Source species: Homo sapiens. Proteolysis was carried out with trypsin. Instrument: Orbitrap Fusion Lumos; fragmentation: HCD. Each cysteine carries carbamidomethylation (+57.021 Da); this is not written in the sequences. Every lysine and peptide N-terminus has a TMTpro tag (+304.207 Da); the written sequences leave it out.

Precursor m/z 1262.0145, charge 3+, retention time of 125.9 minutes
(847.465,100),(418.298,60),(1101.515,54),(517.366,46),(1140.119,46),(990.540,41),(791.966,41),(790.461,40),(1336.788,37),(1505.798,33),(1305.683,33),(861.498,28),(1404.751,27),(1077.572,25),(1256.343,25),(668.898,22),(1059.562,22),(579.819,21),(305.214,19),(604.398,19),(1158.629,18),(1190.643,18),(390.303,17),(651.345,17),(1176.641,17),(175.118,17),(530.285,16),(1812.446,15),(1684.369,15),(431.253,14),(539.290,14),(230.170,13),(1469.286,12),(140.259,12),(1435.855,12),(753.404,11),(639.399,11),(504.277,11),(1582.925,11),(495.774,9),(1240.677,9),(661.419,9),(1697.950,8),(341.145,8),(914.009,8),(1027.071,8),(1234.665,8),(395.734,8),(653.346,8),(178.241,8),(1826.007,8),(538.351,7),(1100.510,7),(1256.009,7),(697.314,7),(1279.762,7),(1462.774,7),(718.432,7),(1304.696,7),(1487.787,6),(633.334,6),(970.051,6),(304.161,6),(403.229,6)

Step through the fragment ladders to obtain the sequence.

In neutral form, the 3+ precursor at m/z 1262.0145 has a mass of 3783.022 Da.

y series, C-terminal end first, starting from the mass of water plus a proton (19.018):
y1 175.118: +156.100 = R
y2 304.161: +129.043 = E
y3 403.229: +99.068 = V
y4 504.277: +101.048 = T
y5 651.345: +147.068 = F
y7 847.465: +196.120 = perhaps P + V (order unknown)
y8 1279.762: +432.297 = K(+304.21)
y9 1336.788: +57.026 = G
y10 1435.855: +99.067 = V
y11 1582.925: +147.070 = F
y12 1697.950: +115.025 = D
y13 1826.007: +128.057 = Q
Mass difference, last y ion to MH+: 1958.02 = a gap, left open

b fragments, read from the N-terminus, starting with one proton (1.007):
b1 418.298: +417.291 = L/I with the terminal +304.21
b2 517.366: +99.068 = V
b3 604.398: +87.032 = S
b4 661.419: +57.021 = G
b5 790.461: +129.042 = E
b6 861.498: +71.037 = A
b7 990.540: +129.042 = E
b8 1077.572: +87.032 = S
b9 1176.641: +99.069 = V
b10 1305.683: +129.042 = E
b11 1404.751: +99.068 = V
b12 1505.798: +101.047 = T

From b 1505.798, y 1826.007 and the neutral mass: 453.23 = a gap, left open

These steps get as far as LVSGEAESVEVT[gap 453.23]QDFVGK[gap 196.120]FTVER, leaving the gaps open. Mass does not tell L from I, so L stands for either.

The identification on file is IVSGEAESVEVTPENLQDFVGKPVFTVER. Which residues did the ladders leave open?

PENL weighs 453.222, for the gap of 453.23.
PV weighs 196.121, for the gap of 196.120.
Whole peptide: calculated 3783.023 Da, measured 3783.022.

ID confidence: 0.99
Assignments: 847.47 y7, 418.30 b1, 517.37 b2, 1140.12 y17^2, 990.54 b7, 791.97 y11^2, 790.46 b5, 1336.79 y9, 1505.80 b12, 1305.68 b10, 861.50 b6, 1404.75 b11, 1077.57 b8, 1256.34 precursor-17^3, 668.90 y9^2, 1059.56 b8-18, 305.21 cleaved tag, 604.40 b3, 1158.63 b9-18, 1190.64 y18^2, 390.30 a1, 651.35 y5, 1176.64 b9, 175.12 y1, 1469.29 b22^2, 1435.86 y10, 504.28 y4, 1582.93 y11, 661.42 b4, 1697.95 y12, 341.15 int PEN, 1027.07 y15^2, 1826.01 y13, 1256.01 precursor-18^3, 697.31 int PENLQD, 1279.76 y8, 718.43 y10^2, 1304.70 y20^2, 1487.79 b12-18, 633.33 y5-18, 970.05 y14^2, 304.16 y2, 403.23 y3